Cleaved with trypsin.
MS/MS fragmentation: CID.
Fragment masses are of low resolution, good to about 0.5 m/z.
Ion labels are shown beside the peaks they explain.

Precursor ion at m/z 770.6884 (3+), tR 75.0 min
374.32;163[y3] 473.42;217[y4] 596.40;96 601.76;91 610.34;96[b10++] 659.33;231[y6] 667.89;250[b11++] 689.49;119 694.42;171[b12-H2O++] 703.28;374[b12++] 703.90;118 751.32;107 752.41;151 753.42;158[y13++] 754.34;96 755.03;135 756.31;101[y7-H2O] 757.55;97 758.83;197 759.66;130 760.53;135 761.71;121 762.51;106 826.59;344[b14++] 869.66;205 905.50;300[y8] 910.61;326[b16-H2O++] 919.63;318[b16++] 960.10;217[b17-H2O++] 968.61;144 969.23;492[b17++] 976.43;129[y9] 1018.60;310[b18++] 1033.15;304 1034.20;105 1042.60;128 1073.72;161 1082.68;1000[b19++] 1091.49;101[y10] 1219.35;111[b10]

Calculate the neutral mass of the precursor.
Applying (m/z − 1.00728) × 3 yields 2309.043 Da.

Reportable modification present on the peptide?
No reportable modification.

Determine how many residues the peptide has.
Number of residues: 20.

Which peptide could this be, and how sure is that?
YGNAFHDDLWDAMDSVVVQK
Match probability: 99%

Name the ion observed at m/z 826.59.
That's b14++ at m/z 826.59, in other words the first 14 residues (YGNAFHDDLWDAMD), charge 2+.

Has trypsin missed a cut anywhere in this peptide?
Missed sites: 0.

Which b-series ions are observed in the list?
b10, b11, b12, b14, b16, b17, b18 and b19.

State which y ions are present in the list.
y3, y4, y6, y8, y9, y10 and y13.